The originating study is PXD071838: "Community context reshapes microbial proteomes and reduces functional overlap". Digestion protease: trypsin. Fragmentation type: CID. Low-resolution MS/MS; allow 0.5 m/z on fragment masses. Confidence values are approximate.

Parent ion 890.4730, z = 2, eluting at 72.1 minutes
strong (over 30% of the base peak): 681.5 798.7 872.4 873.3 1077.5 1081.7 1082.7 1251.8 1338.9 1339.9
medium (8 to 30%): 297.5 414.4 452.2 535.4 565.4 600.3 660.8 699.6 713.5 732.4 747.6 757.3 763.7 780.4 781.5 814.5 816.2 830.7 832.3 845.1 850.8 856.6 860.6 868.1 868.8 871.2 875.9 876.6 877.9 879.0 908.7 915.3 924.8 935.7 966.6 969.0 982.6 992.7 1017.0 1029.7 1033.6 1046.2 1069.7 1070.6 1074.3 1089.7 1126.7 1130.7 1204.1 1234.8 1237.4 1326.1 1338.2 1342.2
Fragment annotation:
780.4 → y6
966.6 → y8 +SV
1081.7 → y9 +D
1251.8 → y11 +GI
1338.9 → y12 +S
798.7 → y15^2 +TGV
699.6 → b8
814.5 → b9 +D
1234.8 → y11-17
681.5 → b8-18
982.6 → b11-18
414.4 → a5
1082.7 → y9 M+1
1339.9 → y12 M+1
Candidate: AITGVSGIDSVEDLYLK - highly likely
Mods: none
Chemical formula: C79H130N18O28
Error: +0.7 ppm
Cleavages seen: 6 of 16
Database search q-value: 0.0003
Source protein: Uncharacterized protein (SAMN02745229_00605, A0A1M5TS25)
Protein positions: 2-18
Stretches of unproven order: A1-I2, T3-V5, G7-I8, S10-V11, E12-K17